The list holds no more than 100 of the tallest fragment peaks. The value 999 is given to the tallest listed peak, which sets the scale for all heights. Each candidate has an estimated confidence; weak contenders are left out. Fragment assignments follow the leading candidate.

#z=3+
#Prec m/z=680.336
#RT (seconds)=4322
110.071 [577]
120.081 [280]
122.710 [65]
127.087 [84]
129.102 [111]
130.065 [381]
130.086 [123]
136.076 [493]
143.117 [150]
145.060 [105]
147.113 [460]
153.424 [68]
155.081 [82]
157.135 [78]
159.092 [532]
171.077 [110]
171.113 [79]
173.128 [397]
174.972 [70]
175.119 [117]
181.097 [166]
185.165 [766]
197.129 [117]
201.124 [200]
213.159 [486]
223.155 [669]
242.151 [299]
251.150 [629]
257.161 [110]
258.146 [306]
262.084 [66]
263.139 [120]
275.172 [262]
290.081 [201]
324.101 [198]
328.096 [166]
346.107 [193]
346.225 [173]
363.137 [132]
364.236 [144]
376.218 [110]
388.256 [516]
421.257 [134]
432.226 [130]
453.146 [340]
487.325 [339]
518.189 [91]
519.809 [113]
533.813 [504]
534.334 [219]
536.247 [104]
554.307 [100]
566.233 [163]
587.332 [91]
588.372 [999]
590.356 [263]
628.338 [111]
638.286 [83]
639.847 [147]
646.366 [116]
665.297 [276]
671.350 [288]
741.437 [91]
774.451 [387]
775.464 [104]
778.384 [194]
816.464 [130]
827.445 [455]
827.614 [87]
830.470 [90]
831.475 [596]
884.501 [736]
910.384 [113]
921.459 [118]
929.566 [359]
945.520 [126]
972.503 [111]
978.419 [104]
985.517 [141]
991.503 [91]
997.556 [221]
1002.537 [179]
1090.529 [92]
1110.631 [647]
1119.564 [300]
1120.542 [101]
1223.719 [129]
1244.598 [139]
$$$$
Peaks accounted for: 147.113 -> y1, 275.172 -> y2, 388.256 -> y3, 487.325 -> y4, 588.372 -> y5, 774.451 -> y6, 831.475 -> y7, 945.520 -> y8, 1002.537 -> y9, 213.159 -> b2, 376.218 -> b3, 536.247 -> b4, 665.297 -> b5, 778.384 -> b6, 129.102 -> y1-H2O, 130.086 -> y1-NH3, 257.161 -> y2-H2O, 258.146 -> y2-NH3, 985.517 -> y9-NH3, 1244.598 -> y12-NH3, 185.165 -> a2, 453.146 -> internal-YC(cam)E, 518.189 -> internal-C(cam)EID, 136.076 -> immonium Y, 159.092 -> immonium W
Peptide: LVYC(cam)EIDGSGNGWTVLQK (prob. 0.99)
Mods: carbamidomethylation on C4; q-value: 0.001; From protein: Fibrinogen gamma chain (Fgg, P02680); Observed mass: 2037.986 Da; Order not fixed by the main ion series: L1-V2, D7-S9

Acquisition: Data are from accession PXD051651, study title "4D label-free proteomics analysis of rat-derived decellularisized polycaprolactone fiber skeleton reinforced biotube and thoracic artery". Organism(s): Rattus norvegicus. Sample details: material: decellularized polycaprolactone fiber reinforced biotube. The protease used was trypsin. The measurements used Orbitrap Fusion as the mass spectrometer and HCD for fragmentation.